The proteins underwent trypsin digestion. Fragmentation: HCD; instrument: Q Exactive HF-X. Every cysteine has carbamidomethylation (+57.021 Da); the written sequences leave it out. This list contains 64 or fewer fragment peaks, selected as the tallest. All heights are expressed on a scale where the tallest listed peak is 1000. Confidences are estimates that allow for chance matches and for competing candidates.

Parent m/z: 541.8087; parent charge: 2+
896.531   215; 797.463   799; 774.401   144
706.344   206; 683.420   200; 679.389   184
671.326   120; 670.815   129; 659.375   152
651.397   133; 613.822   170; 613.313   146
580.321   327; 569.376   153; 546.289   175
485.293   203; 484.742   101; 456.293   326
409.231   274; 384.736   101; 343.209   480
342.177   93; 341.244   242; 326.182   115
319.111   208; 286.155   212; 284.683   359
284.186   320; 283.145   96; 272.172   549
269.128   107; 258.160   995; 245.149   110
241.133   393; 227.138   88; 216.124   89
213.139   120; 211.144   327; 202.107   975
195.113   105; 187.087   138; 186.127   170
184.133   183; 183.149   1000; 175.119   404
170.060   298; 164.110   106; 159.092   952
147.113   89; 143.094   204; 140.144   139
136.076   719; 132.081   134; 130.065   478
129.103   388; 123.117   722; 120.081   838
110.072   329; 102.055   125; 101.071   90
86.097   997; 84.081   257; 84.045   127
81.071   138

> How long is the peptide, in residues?
9 residues.

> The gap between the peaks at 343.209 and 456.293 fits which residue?
The difference is 113.084, which corresponds to leucine or isoleucine (L/I), residue mass 113.084.

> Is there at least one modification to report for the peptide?
No, nothing to report.

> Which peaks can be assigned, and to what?
y1 at 175.119, y3 at 343.209, y4 at 456.293, y5 at 569.376, y6 at 683.420, y7 at 797.463, y8 at 896.531, b2 at 286.155, y3-NH3 at 326.182, a2 at 258.160, NNL internal at 342.177, imm. L/I at 86.097, imm. W at 159.092

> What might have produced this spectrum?
WVNNLLPAR (99%)